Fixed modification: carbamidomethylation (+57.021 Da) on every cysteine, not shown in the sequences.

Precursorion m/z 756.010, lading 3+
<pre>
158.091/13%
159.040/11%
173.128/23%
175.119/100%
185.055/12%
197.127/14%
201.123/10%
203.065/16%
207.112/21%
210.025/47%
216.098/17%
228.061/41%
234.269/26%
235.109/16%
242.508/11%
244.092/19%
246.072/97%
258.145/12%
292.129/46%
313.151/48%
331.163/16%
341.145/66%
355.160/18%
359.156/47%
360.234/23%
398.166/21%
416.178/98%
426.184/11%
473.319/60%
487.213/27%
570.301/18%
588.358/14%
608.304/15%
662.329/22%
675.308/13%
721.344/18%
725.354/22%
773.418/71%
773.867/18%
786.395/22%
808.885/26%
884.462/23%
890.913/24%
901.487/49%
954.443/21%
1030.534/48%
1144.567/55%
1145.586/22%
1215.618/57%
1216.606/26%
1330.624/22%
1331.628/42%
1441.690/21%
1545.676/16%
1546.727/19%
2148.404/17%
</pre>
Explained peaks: y1 = 175.119; b4 = 416.178; b2 = 246.072; y7 = 773.418; b3-H2O = 341.145; y4 = 473.319; y11 = 1215.618; y10 = 1144.567; y8 = 901.487; y9 = 1030.534; b3 = 359.156; GAY internal = 292.129; b2-H2O = 228.061; b5 = 487.213; y15²⁺ = 808.885; SL-CO internal = 173.128; y8-NH3 = 884.462; y3 = 360.234; y12 = 1330.624; b4-H2O = 398.166; AY-CO internal = 207.112; y18²⁺ = 954.443; QD internal = 244.092; y13-NH3²⁺ = 721.344; SQ internal = 216.098; a3 = 331.163; AY internal = 235.109; y11²⁺ = 608.304; y1-NH3 = 158.091; SLG internal = 258.145; b1 = 159.040; SL internal = 201.123
Proposed sequence: [Carbamyl]-DSLGAYASQDANEQGQDLGKR [probable]
Mods: carbamylation on the N-terminus | Calculated monoisotopic mass: 2265.0258 Da | Bonds covered: 15 of 20 | Protein match: 182 kDa tankyrase-1-binding protein (TNKS1BP1, Q9C0C2) | Protein's organism: Homo sapiens | Order not fixed by the main ion series: A7-Q9, G15-D17, G19-K20

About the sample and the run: The sample is from Homo sapiens. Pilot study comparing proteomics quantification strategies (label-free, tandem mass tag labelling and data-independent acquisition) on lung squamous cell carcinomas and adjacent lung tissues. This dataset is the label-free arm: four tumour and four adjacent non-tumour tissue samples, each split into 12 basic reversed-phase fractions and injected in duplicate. Sample conditions: material: lung tissue; clinical group: lung squamous cell carcinoma tumor; method: label-free LC-MS/MS, Q Exactive, basic reversed-phase fractionation; fraction: bRPLC fraction 01. Digestion enzyme: trypsin. Dissociation method: HCD.